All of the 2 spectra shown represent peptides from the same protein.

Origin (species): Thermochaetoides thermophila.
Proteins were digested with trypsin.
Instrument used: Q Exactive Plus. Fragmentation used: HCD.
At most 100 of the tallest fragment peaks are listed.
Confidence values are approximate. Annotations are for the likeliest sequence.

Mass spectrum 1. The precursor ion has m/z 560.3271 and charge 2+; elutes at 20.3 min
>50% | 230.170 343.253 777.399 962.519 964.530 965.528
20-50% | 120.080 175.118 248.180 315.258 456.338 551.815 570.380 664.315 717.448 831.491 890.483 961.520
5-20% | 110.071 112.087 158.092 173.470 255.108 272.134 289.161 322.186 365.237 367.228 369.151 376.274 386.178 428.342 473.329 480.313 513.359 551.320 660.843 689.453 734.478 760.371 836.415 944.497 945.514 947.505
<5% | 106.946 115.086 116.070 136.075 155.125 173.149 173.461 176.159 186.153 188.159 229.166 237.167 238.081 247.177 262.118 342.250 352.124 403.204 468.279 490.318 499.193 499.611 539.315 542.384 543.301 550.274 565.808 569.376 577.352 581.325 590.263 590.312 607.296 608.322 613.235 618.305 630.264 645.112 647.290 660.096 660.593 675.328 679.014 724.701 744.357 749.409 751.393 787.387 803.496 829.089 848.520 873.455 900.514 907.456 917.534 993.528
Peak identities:
ion	m/z
immonium R-NH3	112.087
immonium F	120.080
y1-NH3	158.092
y1	175.118
tag ion	230.170
GGF internal	262.118
y2-NH3	272.134
y2	289.161
a1	315.258
b1	343.253
y3-NH3	386.178
y3	403.204
a2	428.342
b2	456.338
b3	513.359
a4	542.384
y4	550.274
precursor-H2O++	551.320
precursor-NH3++	551.815
b4	570.380
y5-NH3	590.263
y5	607.296
y6-NH3	647.290
y6	664.315
a5	689.453
b5	717.448
y7-NH3	760.371
y7	777.399
a6	803.496
b6	831.491
Best candidate: [+229.1629]-LIGGFNNR
How sure: 0.99
Other candidates: none

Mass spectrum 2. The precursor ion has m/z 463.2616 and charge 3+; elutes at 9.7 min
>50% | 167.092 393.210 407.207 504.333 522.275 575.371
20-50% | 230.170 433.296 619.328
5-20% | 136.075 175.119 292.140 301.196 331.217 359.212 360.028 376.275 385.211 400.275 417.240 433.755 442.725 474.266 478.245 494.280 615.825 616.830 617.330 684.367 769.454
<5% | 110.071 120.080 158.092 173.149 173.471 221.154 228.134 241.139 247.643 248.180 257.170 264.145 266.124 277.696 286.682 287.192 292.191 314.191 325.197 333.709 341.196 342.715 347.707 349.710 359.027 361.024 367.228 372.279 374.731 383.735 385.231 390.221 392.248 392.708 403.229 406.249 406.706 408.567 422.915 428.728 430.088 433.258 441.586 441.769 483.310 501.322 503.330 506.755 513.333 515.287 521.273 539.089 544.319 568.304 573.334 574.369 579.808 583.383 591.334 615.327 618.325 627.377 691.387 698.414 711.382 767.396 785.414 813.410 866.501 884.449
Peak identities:
ion	m/z
immonium H	110.071
immonium Y	136.075
tag ion	230.170
PH[+57.0215]-CO internal	264.145
H[+57.0215]A internal	266.124
PH[+57.0215] internal	292.140
a1	331.217
b1	359.212
y1	376.275
y5++	385.231
b4++	407.207
y2	433.296
y6++	433.755
b5++	442.725
b6++	478.245
a2	494.280
y3	504.333
b7++	506.755
y7++	515.287
b2	522.275
y4	575.371
a3	591.334
b3	619.328
y5	769.454
a4	785.414
b4	813.410
y6	866.501
b5	884.449
Best candidate: [+229.1629]-EYPH[+57.0215]AAGK[+229.1629]
How sure: 0.90
Other candidates: none

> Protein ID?
Elongation factor 1-gamma-like protein (CTHT_0067860, G0SGX0, Chaetomium thermophilum).

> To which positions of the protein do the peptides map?
LIGGFNNR (317-324), EYPHAAGK (403-410).

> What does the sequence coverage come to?
Of the 413 residues in the protein, the peptides cover 16, or 4%.